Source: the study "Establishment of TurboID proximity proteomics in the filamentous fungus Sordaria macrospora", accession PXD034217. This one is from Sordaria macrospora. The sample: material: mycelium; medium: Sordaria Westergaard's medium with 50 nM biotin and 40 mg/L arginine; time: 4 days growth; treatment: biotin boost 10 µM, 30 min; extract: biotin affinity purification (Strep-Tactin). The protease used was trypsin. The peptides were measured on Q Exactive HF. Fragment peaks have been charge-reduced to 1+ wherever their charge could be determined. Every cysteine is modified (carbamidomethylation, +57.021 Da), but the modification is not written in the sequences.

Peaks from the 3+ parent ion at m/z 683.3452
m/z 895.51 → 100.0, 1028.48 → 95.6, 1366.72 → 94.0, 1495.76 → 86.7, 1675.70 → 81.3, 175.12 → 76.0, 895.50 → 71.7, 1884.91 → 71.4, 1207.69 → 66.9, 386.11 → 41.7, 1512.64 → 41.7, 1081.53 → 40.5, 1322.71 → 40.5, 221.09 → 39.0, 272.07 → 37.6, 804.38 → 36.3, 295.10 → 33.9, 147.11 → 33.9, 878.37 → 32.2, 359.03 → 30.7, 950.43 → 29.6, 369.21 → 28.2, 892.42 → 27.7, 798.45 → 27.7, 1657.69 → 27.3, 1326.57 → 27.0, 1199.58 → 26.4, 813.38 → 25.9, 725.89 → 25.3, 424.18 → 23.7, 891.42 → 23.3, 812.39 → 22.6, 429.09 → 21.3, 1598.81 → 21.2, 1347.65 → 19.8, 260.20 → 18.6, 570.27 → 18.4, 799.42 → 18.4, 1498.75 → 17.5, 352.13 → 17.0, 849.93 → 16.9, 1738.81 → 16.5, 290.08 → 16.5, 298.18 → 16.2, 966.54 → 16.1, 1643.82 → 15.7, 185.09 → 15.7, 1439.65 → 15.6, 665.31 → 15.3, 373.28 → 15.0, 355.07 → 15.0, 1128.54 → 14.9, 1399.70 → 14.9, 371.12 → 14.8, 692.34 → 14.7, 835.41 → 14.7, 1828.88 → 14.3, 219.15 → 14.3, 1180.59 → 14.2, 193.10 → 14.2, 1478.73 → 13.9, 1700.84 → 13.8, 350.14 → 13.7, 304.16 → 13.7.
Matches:
#1 VFM[Oxidation]GFPTTGGAAPPTEKPAR 90%
PTMs: oxidation on M3
Formula: C92H142N24O27S
Calculated mass: 2047.0197 Da
Mass error: -2.9 ppm
Protein: Mitochondrial phosphate carrier protein (SMACR_05179, A0A8S8ZTU2)
Residues: 361-380
Precursor neutral mass: 2047.014 Da
Stretches of unproven order: V1-G4, P6-A11, T15-A19
Peak annotations: y1+ at 175.12, a2+ at 219.15, y15++ at 725.89, y7+ at 798.45, y16++ at 799.42, y8+ at 895.50, y9+ at 966.54, b14+ at 1347.65